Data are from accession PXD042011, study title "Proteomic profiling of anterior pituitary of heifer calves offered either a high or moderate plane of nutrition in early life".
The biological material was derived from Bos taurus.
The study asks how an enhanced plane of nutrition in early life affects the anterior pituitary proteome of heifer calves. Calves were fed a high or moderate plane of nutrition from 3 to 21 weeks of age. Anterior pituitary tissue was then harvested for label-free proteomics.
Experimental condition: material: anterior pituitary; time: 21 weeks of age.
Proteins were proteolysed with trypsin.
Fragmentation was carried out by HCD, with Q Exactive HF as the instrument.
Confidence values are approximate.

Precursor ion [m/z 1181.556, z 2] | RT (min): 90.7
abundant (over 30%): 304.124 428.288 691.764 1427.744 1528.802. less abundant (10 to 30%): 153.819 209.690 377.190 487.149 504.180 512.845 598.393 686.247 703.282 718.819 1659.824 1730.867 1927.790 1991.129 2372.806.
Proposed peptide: QDMEQAMTPSEMANSLGLPALK, 90%
Mods: none; Share of listed intensity explained: 58%; Bonds covered: 7 of 21; Protein match: ADP-ribosylation factor-like protein 1 (ARL1, Q2YDM1); Precursor neutral mass: 2361.097 Da; Order not shown by the fragments: Q1-E4, P9-L16, G17-L18, P19-K22
Peak annotations: 428.29 (y4); 598.39 (y6); 1427.74 (y14); 1528.80 (y15); 1659.82 (y16); 1730.87 (y17); 504.18 (b4); 703.28 (b6); 487.15 (b4-17); 686.25 (b6-17)